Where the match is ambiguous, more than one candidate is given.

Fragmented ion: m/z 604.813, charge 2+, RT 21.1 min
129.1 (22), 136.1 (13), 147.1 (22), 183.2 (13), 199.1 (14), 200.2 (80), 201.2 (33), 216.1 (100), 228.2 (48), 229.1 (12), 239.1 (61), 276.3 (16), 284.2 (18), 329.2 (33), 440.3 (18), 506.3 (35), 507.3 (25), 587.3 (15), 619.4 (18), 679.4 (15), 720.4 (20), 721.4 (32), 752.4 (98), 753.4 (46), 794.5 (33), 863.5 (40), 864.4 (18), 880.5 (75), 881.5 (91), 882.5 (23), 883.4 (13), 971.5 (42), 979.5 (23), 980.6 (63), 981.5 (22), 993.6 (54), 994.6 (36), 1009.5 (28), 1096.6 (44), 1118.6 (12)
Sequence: TNLQFSEIEK
Estimated confidence: near certain
Could also be: -
Calculated mass: 1207.6085 Da | Bond coverage: 5 of 9 | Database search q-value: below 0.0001 | Source protein: Proline--tRNA ligase (proS, A9A3C5) | Location: 375-384 | Stretches of unproven order: T1-N2, F5-I8
Fragment matches: 129.1 is y1-H2O | 147.1 is y1 | 199.1 is b2-NH3 | 216.1 is b2 | 276.3 is y2 | 329.2 is b3 | 440.3 is b4-NH3 | 587.3 is b5-NH3 or y5-H2O | 752.4 is y6 | 753.4 is y6 isotope | 880.5 is y7 | 993.6 is y8 | 994.6 is y8 isotope

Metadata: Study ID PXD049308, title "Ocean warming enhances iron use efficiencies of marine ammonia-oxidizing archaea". Source organism: Nitrosopumilus maritimus SCM1. Sample conditions: strain: SCM1; material: whole cells; medium: trace metal clean medium with 1 mM ammonia. Protein cleavage by trypsin. Measurements were performed with Orbitrap Fusion as the instrument. MS2 resolution: low (0.5 m/z tolerance).